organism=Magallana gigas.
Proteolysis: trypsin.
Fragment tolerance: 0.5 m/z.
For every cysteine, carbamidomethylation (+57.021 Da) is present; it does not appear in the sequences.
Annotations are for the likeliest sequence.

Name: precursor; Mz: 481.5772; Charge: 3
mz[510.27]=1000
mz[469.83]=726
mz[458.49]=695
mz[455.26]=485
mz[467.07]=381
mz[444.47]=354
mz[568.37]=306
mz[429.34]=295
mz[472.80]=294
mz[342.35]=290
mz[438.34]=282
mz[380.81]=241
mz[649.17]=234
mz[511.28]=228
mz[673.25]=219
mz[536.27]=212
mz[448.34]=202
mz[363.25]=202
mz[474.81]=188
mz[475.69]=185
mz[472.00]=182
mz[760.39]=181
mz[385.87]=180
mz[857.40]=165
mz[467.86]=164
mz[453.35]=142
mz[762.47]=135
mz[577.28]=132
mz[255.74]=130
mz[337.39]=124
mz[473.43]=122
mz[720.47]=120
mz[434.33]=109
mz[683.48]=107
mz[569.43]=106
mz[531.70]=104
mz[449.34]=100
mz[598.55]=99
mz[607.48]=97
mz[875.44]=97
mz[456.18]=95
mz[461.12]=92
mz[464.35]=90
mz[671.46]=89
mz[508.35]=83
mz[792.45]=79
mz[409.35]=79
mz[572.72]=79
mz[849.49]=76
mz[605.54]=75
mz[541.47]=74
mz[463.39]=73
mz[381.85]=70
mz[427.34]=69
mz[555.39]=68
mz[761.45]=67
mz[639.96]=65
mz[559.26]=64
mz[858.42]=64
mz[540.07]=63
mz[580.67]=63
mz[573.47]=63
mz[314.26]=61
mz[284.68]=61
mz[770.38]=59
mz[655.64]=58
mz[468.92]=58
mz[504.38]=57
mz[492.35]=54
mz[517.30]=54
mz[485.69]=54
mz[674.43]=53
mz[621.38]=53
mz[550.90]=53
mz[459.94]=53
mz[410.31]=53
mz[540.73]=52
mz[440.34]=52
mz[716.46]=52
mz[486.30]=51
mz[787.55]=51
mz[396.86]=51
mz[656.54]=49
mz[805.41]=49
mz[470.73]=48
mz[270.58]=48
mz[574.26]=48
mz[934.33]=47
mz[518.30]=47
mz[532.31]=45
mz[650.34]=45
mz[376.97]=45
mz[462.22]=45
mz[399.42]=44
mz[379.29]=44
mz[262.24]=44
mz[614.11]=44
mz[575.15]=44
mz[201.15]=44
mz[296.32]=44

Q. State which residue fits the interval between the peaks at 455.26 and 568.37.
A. Gap of 113.11 observed, consistent with residue mass 113.08 for leucine or isoleucine (L/I).

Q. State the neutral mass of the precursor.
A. Applying (m/z − 1.00728) × 3 yields 1441.710 Da.

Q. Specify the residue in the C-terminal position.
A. K (lysine).

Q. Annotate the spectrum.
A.
y2 +DK: 262.24
y3 +T: 363.25
y4 +F: 510.27
y4^2+: 255.74
y5 +Y: 673.25
y5^2+: 337.39
y6 +S: 760.39
y6^2+: 380.81
y7 +D: 875.44
b5: 455.26
b6 +L: 568.37
b6^2+: 284.68
b7 +D: 683.48
b7^2+: 342.35
b8 +S: 770.38
b8^2+: 385.87
b9^2+ +Y: 467.07
y7-18: 857.40
y7-18^2+: 429.34
b9-18^2+: 458.49
y7^2+ or b5-17: 438.34
b5 isotope: 456.18
y4 isotope: 511.28
b6 isotope: 569.43
y5 isotope: 674.43
y6 isotope: 761.45
y7-18 isotope: 858.42

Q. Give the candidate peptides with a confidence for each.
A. KPSAALDSYFTDK (high, 99%)

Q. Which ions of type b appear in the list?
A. b5, b6, b7, b8 and b9.